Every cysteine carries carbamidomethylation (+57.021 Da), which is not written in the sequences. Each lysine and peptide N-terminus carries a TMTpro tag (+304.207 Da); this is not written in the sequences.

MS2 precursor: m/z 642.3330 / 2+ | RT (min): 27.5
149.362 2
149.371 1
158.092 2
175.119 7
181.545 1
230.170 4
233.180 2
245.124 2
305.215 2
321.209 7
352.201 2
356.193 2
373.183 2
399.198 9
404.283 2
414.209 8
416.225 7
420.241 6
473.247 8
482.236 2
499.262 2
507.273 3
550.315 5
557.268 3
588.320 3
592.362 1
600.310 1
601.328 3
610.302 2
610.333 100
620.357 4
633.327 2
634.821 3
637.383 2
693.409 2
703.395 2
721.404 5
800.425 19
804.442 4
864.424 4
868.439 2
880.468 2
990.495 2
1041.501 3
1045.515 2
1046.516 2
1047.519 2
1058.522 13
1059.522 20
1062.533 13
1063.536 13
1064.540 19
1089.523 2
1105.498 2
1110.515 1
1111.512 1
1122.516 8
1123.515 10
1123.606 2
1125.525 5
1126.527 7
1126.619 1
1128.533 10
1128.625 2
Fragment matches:
610.333,prec-CH4SO²⁺
800.425,y8-CH4SO
399.198,y4-NH3
175.119,y1
416.225,y4
420.241,b1
721.404,b4
804.442,b5-CH4SO
620.357,b3
864.424,y8
507.273,b2
305.215,cleaved tag
703.395,b4-H2O
499.262,y5-CH4SO
868.439,b5
245.124,y2-NH3
693.409,a4
158.092,y1-NH3
633.327,prec-H2O²⁺
592.362,a3
600.310,y6-CH4SO
Sequence: DSLTM[Oxidation]PGSR (0.90)
Modified residues: oxidation on M5 | Chemical formula: C46[13C]7H91N13[15N]2O19S | Theoretical neutral mass: 1282.6512 Da | Mass error: +0.2 ppm | Cleavages seen: 6 of 8 | Species: Mus musculus | Neutral mass: 1282.651 Da | Residues the ladder does not order: P6-S8

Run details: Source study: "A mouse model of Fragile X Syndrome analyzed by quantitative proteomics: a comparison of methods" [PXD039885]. The sample was obtained from Mus musculus. Experimental condition: material: cerebellum; tmt mix: wild type and Fmr1 knockout. Protein digestion was performed with trypsin. Precursors were fragmented using HCD; instrument: Orbitrap Eclipse.